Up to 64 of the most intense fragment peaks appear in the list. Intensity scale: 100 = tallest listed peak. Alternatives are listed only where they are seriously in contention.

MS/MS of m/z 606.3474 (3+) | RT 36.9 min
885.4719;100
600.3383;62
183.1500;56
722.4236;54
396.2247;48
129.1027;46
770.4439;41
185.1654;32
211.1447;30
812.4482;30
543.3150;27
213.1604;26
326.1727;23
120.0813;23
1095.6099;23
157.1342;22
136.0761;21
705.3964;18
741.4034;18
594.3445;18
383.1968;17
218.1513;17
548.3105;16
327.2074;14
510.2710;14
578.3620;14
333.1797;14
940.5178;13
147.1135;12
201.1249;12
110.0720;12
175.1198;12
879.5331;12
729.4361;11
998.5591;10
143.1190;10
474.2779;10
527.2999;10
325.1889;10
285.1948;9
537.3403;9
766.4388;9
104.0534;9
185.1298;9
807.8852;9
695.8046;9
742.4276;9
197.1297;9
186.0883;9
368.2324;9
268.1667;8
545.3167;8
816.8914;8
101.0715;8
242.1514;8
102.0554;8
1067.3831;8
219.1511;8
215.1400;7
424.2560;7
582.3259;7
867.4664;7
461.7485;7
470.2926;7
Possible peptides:
#1 VLNPLGQPIDGLGPLDAK, probability 99%
Modifications: none; Theoretical neutral mass: 1816.0094 Da; Precursor mass error: +6.0 ppm; Matched intensity: 66%; Protein: ATP synthase subunit alpha (atpA, Q72E02); Neutral mass: 1816.020 Da
Interpreted peaks: 101.0715 = imm(Q); 129.1027 = y1-H2O; 147.1135 = y1; 183.1500 = int. PL-CO; 185.1654 = a2; 186.0883 = int. GQ; 201.1249 = y2-NH3; 211.1447 = int. PL; 213.1604 = b2; 218.1513 = y2; 268.1667 = int. PLG; 325.1889 = int. LNP; 326.1727 = int. PID; 327.2074 = b3; 333.1797 = y3; 383.1968 = int. PIDG; 396.2247 = int. PLGQ; 424.2560 = b4; 537.3403 = b5; 543.3150 = y5; 548.3105 = y11++; 582.3259 = y6-H2O; 600.3383 = y6; 705.3964 = b7-NH3; 722.4236 = b7; 770.4439 = y8; 867.4664 = y9-H2O; 885.4719 = y9; 998.5591 = y10; 1095.6099 = y11
Probably mixed in: ALDVKAPALPLALAPVMK (3+), giving 185.1298 = b2; 474.2779 = y4; 545.3167 = y5; 729.4361 = y7; 879.5331 = b9

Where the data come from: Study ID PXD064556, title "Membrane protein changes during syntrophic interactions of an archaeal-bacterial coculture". The study's record names Nitratidesulfovibrio vulgaris str. Hildenborough and Methanococcus maripaludis S2. Sample details: material: whole cells; medium: CCMA medium, anaerobic, 37 °C; time: stationary phase. Digestion: trypsin. Spectra were recorded on Orbitrap Exploris 480 using HCD fragmentation.